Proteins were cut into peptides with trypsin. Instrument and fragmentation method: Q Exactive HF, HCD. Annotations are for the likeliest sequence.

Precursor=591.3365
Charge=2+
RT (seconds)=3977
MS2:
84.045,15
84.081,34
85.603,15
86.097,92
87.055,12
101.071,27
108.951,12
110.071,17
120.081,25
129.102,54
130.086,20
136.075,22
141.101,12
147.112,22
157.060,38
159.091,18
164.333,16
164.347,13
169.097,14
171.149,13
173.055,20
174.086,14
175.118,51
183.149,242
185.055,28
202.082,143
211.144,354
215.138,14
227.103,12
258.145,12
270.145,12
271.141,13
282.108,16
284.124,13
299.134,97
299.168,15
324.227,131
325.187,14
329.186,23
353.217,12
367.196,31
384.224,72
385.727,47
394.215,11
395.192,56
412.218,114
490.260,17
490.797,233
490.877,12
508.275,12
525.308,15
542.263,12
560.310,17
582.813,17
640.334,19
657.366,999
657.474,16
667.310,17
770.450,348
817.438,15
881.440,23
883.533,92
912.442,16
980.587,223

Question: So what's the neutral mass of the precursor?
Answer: 1180.658 Da, found by subtracting 1.00728 from the m/z and multiplying the difference by 2.

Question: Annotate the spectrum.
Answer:
imm(L/I)	86.10
imm(N)	87.06
a_2	174.09
y_1	175.12
int. PI-CO	183.15
b_2-NH3	185.06
b_2	202.08
int. PI	211.14
a_3	271.14
b_3-NH3	282.11
b_3	299.13
int. PII	324.23
int. NPI	325.19
y_6²⁺	329.19
a_4	384.22
y_7²⁺	385.73
b_4-NH3	395.19
b_4	412.22
y_9²⁺	490.80
b_5-NH3	508.28
y_5	560.31
y_6-NH3	640.33
y_6	657.37
y_7	770.45
y_8	883.53
y_9	980.59

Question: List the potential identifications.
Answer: SNPIIPNSAIR (99%)